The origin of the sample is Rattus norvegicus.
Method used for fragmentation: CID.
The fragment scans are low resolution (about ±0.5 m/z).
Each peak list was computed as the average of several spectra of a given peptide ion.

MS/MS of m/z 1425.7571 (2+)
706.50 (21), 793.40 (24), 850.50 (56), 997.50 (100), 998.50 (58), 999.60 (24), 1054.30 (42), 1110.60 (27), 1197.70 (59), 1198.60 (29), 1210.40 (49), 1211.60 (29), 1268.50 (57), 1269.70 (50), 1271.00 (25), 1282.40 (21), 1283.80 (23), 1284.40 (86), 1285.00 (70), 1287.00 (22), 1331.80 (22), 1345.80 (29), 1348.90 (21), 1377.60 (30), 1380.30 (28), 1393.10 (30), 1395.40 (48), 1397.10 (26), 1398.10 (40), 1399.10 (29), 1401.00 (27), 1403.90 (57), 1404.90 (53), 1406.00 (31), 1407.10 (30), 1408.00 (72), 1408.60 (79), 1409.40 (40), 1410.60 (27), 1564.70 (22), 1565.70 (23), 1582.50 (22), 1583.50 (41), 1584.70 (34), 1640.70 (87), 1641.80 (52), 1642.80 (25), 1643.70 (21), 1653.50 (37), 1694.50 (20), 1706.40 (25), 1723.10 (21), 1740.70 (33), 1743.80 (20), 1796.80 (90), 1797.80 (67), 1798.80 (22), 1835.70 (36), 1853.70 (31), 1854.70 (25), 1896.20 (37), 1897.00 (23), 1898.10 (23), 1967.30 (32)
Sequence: ALVPYAGVLAVGVGDTVASIFGSTMGEIR
Conf.: high
Molecular formula: C128H208N32O39S | Monoisotopic mass: 2849.4997 Da | Share of listed intensity explained: 46% | Bond coverage: 11 of 28
Marked peaks:
706.50  y6
793.40  y7 +S
850.50  y8 +G
997.50  y9 +F
1110.60  y10 +I
1197.70  y11 +S
1268.50  y12 +A
1583.50  y15 +DTV
1640.70  y16 +G
1796.80  y18 +GV
1284.40  y26++
1054.30  b11
1210.40  b13 +GV
1740.70  b19
1564.70  b17-H2O
998.50  y9 iso1
1198.60  y11 iso1
1211.60  b13 iso1
1269.70  y12 iso1
1565.70  b17-H2O iso1
1584.70  y15 iso1
1641.80  y16 iso1
1797.80  y18 iso1